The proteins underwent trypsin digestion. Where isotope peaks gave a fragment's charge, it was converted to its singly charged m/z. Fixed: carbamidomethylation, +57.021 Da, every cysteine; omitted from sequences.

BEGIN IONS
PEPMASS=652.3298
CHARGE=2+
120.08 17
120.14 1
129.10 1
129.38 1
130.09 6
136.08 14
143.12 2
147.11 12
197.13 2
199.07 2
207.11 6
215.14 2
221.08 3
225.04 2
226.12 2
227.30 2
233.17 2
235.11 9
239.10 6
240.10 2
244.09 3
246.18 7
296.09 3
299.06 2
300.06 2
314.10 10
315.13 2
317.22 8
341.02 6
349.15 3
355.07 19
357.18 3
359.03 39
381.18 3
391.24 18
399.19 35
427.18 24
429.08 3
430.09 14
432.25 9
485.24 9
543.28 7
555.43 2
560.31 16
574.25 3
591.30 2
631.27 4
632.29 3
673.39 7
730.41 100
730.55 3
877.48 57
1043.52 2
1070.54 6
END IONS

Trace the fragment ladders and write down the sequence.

The precursor's neutral mass is 1302.645 Da, given m/z 652.3298 and charge 2+.

y fragments, read from the C-terminus, starting with one water and one proton (19.018):
y1 147.11: +128.09 = K
y2 246.18: +99.07 = V
y3 317.22: +71.04 = A
y4 432.25: +115.03 = D
y5 560.31: +128.06 = Q
y6 673.39: +113.08 = L/I
y7 730.41: +57.02 = G
y8 877.48: +147.07 = F
Last y -> MH+ (whole peptide): 426.17 = an unread stretch

b ions read from the N-terminal end; the starting point is a proton (1.007):
b ion 199.07: +198.06 = an unread stretch
b ion 314.10: +115.03 = D
b ion 427.18: +113.08 = L/I
b ion 574.25: +147.07 = F
b ion 631.27: +57.02 = G

Partial sequence: [gap 198.06]DLFGLQDAVK. Mass does not tell L from I, so L stands for either.

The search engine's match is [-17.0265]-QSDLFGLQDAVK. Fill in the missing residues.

198.06 = [-17.0265]-QS (calculated 198.064)
Total: 1302.646 Da calculated, 1302.645 Da from the precursor.

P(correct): 99%
Peak annotations:
mz,ion
120.08,imm. F
129.10,y1-H2O
130.09,y1-NH3
147.11,y1
199.07,b2
244.09,QD internal
246.18,y2
296.09,b3-H2O
314.10,b3
315.13,QDA internal
317.22,y3
357.18,LQD internal
399.19,a4
427.18,b4
432.25,y4
543.28,y5-NH3
560.31,y5
574.25,b5
631.27,b6
673.39,y6
730.41,y7
877.48,y8